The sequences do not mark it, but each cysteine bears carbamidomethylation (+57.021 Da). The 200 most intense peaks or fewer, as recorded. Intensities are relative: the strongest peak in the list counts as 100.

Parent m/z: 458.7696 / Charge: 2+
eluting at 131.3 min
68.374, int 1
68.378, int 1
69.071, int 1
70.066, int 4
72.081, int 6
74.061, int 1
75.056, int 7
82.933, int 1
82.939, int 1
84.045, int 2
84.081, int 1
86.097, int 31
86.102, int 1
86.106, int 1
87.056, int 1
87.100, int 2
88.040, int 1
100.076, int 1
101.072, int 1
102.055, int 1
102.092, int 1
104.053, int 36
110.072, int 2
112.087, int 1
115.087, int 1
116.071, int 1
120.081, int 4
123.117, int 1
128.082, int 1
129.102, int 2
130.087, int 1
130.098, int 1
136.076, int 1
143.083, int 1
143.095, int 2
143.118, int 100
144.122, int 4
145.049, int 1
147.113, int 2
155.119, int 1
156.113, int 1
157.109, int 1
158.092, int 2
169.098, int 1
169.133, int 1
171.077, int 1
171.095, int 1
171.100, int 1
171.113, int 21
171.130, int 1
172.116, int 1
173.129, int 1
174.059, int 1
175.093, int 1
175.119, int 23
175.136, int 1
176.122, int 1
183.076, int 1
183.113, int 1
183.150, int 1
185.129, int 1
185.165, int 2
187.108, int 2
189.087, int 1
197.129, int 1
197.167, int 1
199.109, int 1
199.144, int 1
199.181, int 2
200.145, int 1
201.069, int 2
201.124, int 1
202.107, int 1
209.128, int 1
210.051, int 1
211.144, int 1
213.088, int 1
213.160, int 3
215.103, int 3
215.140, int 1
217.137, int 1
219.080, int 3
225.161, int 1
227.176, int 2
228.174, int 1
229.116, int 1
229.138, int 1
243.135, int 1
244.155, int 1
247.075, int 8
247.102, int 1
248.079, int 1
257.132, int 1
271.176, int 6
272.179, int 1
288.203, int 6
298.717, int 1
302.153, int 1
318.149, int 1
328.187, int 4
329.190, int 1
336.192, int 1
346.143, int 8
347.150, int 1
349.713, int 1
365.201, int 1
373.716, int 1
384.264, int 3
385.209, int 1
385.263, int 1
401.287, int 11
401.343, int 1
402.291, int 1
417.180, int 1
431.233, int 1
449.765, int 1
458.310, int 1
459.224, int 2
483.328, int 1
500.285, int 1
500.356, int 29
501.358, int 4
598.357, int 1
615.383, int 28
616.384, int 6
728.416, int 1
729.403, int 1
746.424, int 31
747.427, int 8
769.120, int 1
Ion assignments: {"175.119": "y1 +R", "288.203": "y2 +I", "401.287": "y3 +L", "500.356": "y4 +V", "615.383": "y5 +D", "746.424": "y6 +M", "373.716": "y6++", "171.113": "b2 +GI", "302.153": "b3 +M", "417.180": "b4 +D", "157.109": "y1-H2O", "158.092": "y1-NH3", "271.176": "y2-NH3", "384.264": "y3-NH3", "483.328": "y4-NH3", "598.357": "y5-NH3", "728.416": "y6-H2O", "729.403": "y6-NH3", "365.201": "y6-NH3++", "143.118": "a2", "449.765": "prec-H2O++", "185.165": "int(VL-CO)", "187.108": "int(DV-CO)", "199.181": "int(LI-CO)", "213.160": "int(VL)", "215.103": "int(DV)", "219.080": "int(MD-CO)", "227.176": "int(LI)", "247.075": "int(MD)", "328.187": "int(DVL)", "346.143": "int(MDV)", "459.224": "int(IMDV)", "72.081": "immonium V", "86.097": "immonium L/I", "88.040": "immonium D", "104.053": "immonium M", "112.087": "immonium R-NH3", "144.122": "a2 M+1", "172.116": "b2 M+1", "176.122": "y1 M+1", "248.079": "int(MD) M+1", "272.179": "y2-NH3 M+1", "329.190": "int(DVL) M+1", "347.150": "int(MDV) M+1", "402.291": "y3 M+1", "501.358": "y4 M+1", "616.384": "y5 M+1", "747.427": "y6 M+1"}
Best hit: GIMDVLIR
Conf.: confident
PTMs: none
Calculated monoisotopic mass: 915.5212 Da
Matched intensity: 83%
Bonds covered: 6 of 7
Precursor neutral mass: 915.525 Da
Residues whose order the peaks leave open: G1-I2

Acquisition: The study's record names Caenorhabditis elegans and Homo sapiens. Digested with trypsin. The fragmentation method was HCD, and the measurements were made on Q Exactive HF.